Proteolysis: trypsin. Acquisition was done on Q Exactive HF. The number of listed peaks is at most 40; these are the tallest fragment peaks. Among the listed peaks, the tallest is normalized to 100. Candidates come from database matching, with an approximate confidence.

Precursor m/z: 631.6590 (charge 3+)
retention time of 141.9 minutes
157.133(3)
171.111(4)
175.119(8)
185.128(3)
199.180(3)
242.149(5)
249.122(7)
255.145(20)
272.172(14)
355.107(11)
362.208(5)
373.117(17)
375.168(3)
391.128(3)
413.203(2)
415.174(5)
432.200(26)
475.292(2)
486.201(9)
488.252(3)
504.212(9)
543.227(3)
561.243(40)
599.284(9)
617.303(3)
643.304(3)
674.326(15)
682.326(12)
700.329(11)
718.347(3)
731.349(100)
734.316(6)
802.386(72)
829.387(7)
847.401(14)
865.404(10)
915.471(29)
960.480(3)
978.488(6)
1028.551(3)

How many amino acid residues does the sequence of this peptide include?
Its length is 16 residues.

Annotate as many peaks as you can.
y1 +R = 175.119 | y2 +P = 272.172 | y3 +C[Carbamidomethyl] = 432.200 | y4 +E = 561.243 | y5 +I = 674.326 | y6 +G = 731.349 | y7 +A = 802.386 | y8 +L = 915.471 | y9 +L = 1028.551 | b3 +ETC[Carbamidomethyl] = 391.128 | b4 +L = 504.212 | b5 +I = 617.303 | b6 +T = 718.347 | b7 +F = 865.404 | b8 +L = 978.488 | y2-NH3 = 255.145 | y3-NH3 = 415.174 | y4-H2O = 543.227 | b3-H2O = 373.117 | b4-H2O = 486.201 | b5-H2O = 599.284 | b6-H2O = 700.329 | b7-H2O = 847.401 | b8-H2O = 960.480 | internal LA-CO = 157.133 | internal GI = 171.111 | internal LA = 185.128 | internal LAG = 242.149 | internal TF = 249.122 | internal ITF = 362.208 | internal TC[Carbamidomethyl]L = 375.168 | internal LITF = 475.292 | internal TC[Carbamidomethyl]LI = 488.252

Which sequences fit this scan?
ETC[Carbamidomethyl]LITFLLAGIEC[Carbamidomethyl]PR (near certain, 99%)